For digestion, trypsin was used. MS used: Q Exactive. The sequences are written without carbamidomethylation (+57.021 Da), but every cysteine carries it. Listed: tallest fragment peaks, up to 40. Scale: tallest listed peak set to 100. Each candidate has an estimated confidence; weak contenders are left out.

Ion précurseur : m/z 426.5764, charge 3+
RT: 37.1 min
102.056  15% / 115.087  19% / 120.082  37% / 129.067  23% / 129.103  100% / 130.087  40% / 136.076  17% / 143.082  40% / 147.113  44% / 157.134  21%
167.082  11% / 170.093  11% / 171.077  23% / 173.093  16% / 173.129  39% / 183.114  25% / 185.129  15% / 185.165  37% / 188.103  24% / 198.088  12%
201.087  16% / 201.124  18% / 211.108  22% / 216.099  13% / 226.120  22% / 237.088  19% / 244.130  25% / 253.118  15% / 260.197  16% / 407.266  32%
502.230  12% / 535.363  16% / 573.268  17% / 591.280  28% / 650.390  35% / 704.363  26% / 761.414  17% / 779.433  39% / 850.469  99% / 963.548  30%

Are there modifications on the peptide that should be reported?
No reportable modification.

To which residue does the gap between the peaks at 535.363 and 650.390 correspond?
Observed 115.027, residue mass 115.027, matched to aspartate (D).

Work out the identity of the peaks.
102.06 E immonium, 120.08 F immonium, 129.10 y1-H2O, 130.09 y1-NH3, 147.11 y1, 157.13 internal IA-CO, 173.09 internal AE-CO, 173.13 internal TV-CO, 183.11 internal TV-H2O, 185.13 internal IA, 188.10 a2, 198.09 b2-H2O, 201.09 internal AE, 201.12 internal TV, 216.10 b2, 244.13 internal DK, 260.20 y2, 407.27 y3, 535.36 y4, 650.39 y5, 761.41 y6-H2O, 779.43 y6, 850.47 y7, 963.55 y8

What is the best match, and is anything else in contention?
- NTVIAEDKFLK (prob. 99%)

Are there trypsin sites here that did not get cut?
Missed cleavages: 1; C-terminal to K8.

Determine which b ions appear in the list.
b2.

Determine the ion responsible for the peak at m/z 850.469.
You are looking at y7 at m/z 850.469, which corresponds to the last 7 residues (AEDKFLK), charge 1+.